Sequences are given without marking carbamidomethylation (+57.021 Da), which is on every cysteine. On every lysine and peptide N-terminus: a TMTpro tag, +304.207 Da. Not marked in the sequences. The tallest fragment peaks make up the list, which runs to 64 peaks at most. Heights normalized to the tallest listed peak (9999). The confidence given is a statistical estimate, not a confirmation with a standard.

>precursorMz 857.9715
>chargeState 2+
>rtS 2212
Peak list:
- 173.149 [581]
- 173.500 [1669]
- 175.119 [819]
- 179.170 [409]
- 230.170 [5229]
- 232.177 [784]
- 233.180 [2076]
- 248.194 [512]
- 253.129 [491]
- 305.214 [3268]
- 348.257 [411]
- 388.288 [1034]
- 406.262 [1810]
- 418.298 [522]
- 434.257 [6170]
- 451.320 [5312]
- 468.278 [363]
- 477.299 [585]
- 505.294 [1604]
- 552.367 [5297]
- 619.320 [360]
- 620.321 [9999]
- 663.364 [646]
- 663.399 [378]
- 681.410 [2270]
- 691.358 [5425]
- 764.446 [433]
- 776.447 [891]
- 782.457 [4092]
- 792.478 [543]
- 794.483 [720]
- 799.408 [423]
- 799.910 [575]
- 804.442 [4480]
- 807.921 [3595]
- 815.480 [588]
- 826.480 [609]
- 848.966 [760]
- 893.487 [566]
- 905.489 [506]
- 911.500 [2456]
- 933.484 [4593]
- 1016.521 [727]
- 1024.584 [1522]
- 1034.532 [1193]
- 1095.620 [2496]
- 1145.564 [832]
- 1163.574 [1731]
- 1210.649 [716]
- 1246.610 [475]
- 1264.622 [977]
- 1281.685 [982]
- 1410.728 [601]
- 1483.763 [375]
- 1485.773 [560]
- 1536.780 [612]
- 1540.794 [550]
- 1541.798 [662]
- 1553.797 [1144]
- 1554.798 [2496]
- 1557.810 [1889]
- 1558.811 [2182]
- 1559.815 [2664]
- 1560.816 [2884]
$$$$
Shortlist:
1. EADALETETK, probability 0.99
Chemical formula: C61[13C]14H125N13[15N]4O27
Calculated monoisotopic mass: 1713.9282 Da
Error: +0.1 ppm
Explained intensity: 65%
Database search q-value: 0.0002
From protein: Pleckstrin homology-like domain family B member 1 (Phldb1, Q63312)
Protein positions: 291-300
Protein's organism: Rattus norvegicus
Observed mass: 1713.928 Da
Residues whose order the peaks leave open: none
Matched peaks:
cleaved tag: 305.214
a(1): 406.262
b(1): 434.257
y(1): 451.320
a(2): 477.299
b(2): 505.294
y(2): 552.367
b(3): 620.321
a(4): 663.364
y(3)-H2O: 663.399
y(3): 681.410
b(4): 691.358
y(4)-H2O: 764.446
a(5): 776.447
y(4): 782.457
b(5): 804.442
precursor-H2O++: 848.966
y(5)-H2O: 893.487
a(6): 905.489
y(5): 911.500
b(6): 933.484
b(7)-H2O: 1016.521
y(6): 1024.584
b(7): 1034.532
y(7): 1095.620
b(8)-H2O: 1145.564
b(8): 1163.574
y(8): 1210.649
b(9)-H2O: 1246.610
b(9): 1264.622
y(9): 1281.685

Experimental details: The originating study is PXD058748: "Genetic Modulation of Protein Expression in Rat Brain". Sample from Rattus norvegicus. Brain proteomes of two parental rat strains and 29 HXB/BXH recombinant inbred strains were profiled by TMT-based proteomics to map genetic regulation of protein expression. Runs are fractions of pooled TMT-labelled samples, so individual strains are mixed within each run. The sample: material: whole brain. enzyme=trypsin. Acquisition: HCD on Orbitrap Fusion.